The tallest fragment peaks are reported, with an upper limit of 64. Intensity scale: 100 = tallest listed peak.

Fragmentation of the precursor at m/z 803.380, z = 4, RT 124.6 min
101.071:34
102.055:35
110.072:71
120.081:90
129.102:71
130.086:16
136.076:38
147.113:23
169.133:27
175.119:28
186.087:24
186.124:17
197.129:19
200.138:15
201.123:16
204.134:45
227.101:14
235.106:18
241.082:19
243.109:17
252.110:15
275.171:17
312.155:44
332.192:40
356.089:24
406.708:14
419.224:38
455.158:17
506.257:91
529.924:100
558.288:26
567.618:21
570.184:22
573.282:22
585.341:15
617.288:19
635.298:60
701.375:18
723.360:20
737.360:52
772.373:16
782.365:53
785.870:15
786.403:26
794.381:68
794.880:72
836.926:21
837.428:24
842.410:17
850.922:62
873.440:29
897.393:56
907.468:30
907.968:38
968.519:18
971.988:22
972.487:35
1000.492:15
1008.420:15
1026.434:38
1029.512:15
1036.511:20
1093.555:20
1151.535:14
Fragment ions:
147.113: y1
204.134: y2
275.171: y3
332.192: y4
419.224: y5
506.257: y6
635.298: y7
782.365: y8
897.393: y9
1026.434: y10
573.282: b4
701.375: b5
737.360: b11 2+
794.381: b12 2+
529.924: b12 3+
850.922: b13 2+
567.618: b13 3+
907.468: b14 2+
971.988: b15 2+
1000.492: b16 2+
129.102: y1-H2O
130.086: y1-NH3
186.124: y2-H2O
617.288: y7-H2O
1008.420: y10-H2O
406.708: b6-H2O 2+
785.870: b12-NH3 2+
842.410: b13-NH3 2+
186.087: internal-GQ
243.109: internal-GGQ
252.110: internal-HN
101.071: Imm-Q
102.055: Imm-E
110.072: Imm-H
120.081: Imm-F
136.076: Imm-Y
794.880: b12 2+ isotope
907.968: b14 2+ isotope
972.487: b15 2+ isotope
Candidate peptides:
#1 (carb)-MRLEKEIETYHNLLEGGQEDFESSGAGK - 99%
Calculated mass: 3209.4935 Da
Intensity explained: 74%
Cleavages seen: 18 of 27
Order not shown by the fragments: M1-E4, E6-H11, G17-Q18

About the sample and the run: The sample material stems from Homo sapiens. Experimental condition: strain: ZR-75-1; material: cultured breast cancer cells; health: breast carcinoma cell line; method: label-free LC-MS/MS, Q Exactive. Enzyme used for proteolysis: trypsin. Fragmentation: HCD.